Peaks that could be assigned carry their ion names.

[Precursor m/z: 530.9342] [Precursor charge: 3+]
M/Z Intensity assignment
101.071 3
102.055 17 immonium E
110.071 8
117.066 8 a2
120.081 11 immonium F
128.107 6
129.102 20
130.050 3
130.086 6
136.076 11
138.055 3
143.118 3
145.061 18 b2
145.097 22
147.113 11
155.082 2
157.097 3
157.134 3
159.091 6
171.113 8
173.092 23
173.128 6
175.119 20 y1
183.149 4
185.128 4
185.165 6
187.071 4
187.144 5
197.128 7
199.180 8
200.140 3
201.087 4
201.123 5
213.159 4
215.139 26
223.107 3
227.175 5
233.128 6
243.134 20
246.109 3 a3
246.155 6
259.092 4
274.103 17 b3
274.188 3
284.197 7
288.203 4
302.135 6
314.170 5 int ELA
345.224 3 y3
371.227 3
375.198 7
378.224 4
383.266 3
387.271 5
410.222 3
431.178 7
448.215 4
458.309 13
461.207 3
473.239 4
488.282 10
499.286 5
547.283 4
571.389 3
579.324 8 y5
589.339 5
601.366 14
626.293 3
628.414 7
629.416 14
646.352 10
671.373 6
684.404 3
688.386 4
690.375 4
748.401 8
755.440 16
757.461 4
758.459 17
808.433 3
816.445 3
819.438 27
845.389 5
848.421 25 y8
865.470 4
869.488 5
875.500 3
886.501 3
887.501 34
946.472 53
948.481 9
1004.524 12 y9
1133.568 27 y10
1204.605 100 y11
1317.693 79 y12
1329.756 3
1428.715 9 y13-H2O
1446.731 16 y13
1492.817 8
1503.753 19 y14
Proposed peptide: SGELAERPGDSFLGR
Assignment confidence: 0.99
Alternatives: n/a
PTMs: none
Error: +0.6 ppm
Intensity explained: 38%
From protein: Protein EMSY-LIKE 3 isoform X1 (LOC107794838, A0A1S4A8A3)
Protein positions: 214-228
Observed mass: 1589.781 Da

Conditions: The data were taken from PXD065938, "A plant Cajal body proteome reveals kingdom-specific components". Sample: Nicotiana benthamiana. Conditions of this sample: material: leaf nuclear fractions and isolated Cajal bodies; extract: fluorescence-activated sorted nuclei and particles, crosslink reversed; method: label-free, Orbitrap Exploris 480, top20 HCD; pooled peak list. Digestion of the proteins employed trypsin. The peak lists were processed by MaxQuant, which moves fragments of known charge to their 1+ m/z.